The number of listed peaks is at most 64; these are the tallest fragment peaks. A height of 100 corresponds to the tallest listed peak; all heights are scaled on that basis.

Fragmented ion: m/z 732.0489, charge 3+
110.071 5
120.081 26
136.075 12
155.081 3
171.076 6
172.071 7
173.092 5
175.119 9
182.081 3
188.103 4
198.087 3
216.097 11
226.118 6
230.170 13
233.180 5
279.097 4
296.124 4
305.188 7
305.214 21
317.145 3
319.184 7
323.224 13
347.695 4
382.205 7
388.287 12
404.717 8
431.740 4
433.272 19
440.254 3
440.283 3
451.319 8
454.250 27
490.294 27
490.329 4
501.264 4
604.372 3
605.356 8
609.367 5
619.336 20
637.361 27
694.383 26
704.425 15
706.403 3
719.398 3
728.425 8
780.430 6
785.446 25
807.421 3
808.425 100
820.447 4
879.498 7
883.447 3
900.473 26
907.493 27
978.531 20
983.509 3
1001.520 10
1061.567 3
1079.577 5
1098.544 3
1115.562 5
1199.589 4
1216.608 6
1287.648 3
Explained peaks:
182.081 y(1)
296.124 y(2)
728.425 y(3)
785.446 y(4)
900.473 y(5)
1001.520 y(6)
501.264 y(6)²⁺
1115.562 y(7)
1216.608 y(8)
1287.648 y(9)
433.272 b(1)
490.294 b(2)
637.361 b(3)
694.383 b(4)
808.425 b(5)
907.493 b(6)
978.531 b(7)
1079.577 b(8)
279.097 y(2)-NH3
883.447 y(5)-NH3
983.509 y(6)-H2O
1098.544 y(7)-NH3
1199.589 y(8)-NH3
1061.567 b(8)-H2O
609.367 a(3)
780.430 a(5)
879.498 a(6)
155.081 int AT-H2O
172.071 int GN
173.092 int AT
188.103 int TN-CO
198.087 int TN-H2O
216.097 int TN
317.145 int TNT
490.329 int GK(+304.21)
604.372 int GK(+304.21)N
605.356 int DGK(+304.21)
706.403 int TDGK(+304.21)
719.398 int DGK(+304.21)N
120.081 F immonium
136.075 Y immonium
305.214 intact tag
Ranking:
  (+304.21)-QGFGNVATNTDGK(+304.21)NY	99%
Mods: a TMTpro tag on the N-terminus and a TMTpro tag on K13; Chemical formula: C83[13C]14H150N22[15N]4O31; Calculated monoisotopic mass: 2193.1311 Da; Precursor mass error: -2.9 ppm; Share of listed intensity explained: 73%; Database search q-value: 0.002; Species: Homo sapiens; Measured neutral mass: 2193.125 Da; Termini: one end was not made by the enzyme; Stretches of unproven order: none

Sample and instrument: This sample is of Homo sapiens origin. The protease used was trypsin. Setup: Orbitrap Exploris 480, HCD.